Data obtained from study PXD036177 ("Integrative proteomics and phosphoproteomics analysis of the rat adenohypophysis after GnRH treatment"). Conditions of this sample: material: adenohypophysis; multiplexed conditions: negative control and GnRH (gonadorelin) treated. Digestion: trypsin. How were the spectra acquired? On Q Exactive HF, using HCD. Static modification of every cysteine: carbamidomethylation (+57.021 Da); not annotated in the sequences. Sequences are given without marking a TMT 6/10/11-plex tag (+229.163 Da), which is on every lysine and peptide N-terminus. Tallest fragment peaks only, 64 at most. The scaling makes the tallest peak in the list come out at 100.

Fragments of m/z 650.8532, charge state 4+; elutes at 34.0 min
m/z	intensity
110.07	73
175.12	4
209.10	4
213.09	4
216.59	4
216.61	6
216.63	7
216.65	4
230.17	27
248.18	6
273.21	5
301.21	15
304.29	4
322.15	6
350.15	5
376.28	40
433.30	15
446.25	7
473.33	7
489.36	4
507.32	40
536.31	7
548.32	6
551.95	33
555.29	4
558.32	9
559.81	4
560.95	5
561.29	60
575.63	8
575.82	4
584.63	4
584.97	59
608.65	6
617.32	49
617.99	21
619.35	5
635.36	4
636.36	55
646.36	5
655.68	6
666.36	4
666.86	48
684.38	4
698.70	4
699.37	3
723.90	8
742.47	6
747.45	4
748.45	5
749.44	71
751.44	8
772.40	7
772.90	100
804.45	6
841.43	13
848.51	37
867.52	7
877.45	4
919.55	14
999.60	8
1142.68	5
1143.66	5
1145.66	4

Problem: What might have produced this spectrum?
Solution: TDEEGKDVPDHAVLEMK
Confidence in the match: 0.99
Runners-up: none found

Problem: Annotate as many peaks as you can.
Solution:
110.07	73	H immonium
175.12	4	n/a
209.10	4	int(HA)
213.09	4	int(PD)
216.59	4	n/a
216.61	6	n/a
216.63	7	n/a
216.65	4	n/a
230.17	27	cleaved tag
248.18	6	n/a
273.21	5	n/a
301.21	15	n/a
304.29	4	n/a
322.15	6	n/a
350.15	5	int(PDH)
376.28	40	y1
433.30	15	n/a
446.25	7	b2
473.33	7	n/a
489.36	4	n/a
507.32	40	y2
536.31	7	n/a
548.32	6	n/a
551.95	33	n/a
555.29	4	n/a
558.32	9	n/a
559.81	4	b6(2+)
560.95	5	n/a
561.29	60	b11(3+)
575.63	8	n/a
575.82	4	n/a
584.63	4	n/a
584.97	59	b12(3+)
608.65	6	n/a
617.32	49	b7(2+)
617.99	21	b13(3+)
619.35	5	n/a
635.36	4	n/a
636.36	55	y3
646.36	5	n/a
655.68	6	b14(3+)
666.36	4	n/a
666.86	48	b8(2+)
684.38	4	y10(2+)
698.70	4	b15(3+)
699.37	3	n/a
723.90	8	n/a
742.47	6	n/a
747.45	4	n/a
748.45	5	n/a
749.44	71	y4
751.44	8	n/a
772.40	7	n/a
772.90	100	b10(2+)
804.45	6	n/a
841.43	13	b11(2+)
848.51	37	y5
867.52	7	n/a
877.45	4	n/a
919.55	14	y6
999.60	8	n/a
1142.68	5	n/a
1143.66	5	n/a
1145.66	4	n/a

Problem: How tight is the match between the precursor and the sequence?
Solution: The calculated m/z equals 650.8516; accordingly, the error equals +2.5 ppm.